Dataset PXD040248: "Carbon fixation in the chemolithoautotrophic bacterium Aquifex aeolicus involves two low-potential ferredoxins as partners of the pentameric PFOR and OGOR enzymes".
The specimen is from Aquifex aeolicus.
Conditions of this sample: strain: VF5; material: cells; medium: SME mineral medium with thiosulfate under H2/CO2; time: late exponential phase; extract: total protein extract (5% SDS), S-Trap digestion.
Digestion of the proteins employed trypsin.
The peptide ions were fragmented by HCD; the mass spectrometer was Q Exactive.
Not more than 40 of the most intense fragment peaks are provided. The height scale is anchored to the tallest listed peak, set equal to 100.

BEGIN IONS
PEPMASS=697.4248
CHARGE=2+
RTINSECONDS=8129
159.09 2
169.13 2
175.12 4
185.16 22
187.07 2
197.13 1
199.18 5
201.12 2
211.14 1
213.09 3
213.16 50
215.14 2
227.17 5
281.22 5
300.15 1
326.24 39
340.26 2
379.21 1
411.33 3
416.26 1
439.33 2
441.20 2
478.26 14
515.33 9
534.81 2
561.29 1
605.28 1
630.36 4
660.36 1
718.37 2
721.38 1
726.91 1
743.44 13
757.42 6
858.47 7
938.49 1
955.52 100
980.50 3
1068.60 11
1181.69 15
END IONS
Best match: VILLPDIDVQLR
Certainty: 0.99
Share of listed intensity explained: 90% | Bonds covered: 9 of 11 | Organism: Aquifex aeolicus | Precursor neutral mass: 1392.835 Da | Order not fixed by the main ion series: V1-I2, Q10-L11
Annotation: 175.12 (y1), 416.26 (y3), 515.33 (y4), 630.36 (y5), 743.44 (y6), 858.47 (y7), 955.52 (y8), 478.26 (y8²⁺), 1068.60 (y9), 534.81 (y9²⁺), 1181.69 (y10), 213.16 (b2), 326.24 (b3), 439.33 (b4), 938.49 (y8-NH3), 185.16 (a2), 411.33 (a4), 199.18 (int IL-CO), 211.14 (int LP), 213.09 (int PD), 227.17 (int IL), 340.26 (int ILL), 441.20 (int PDID)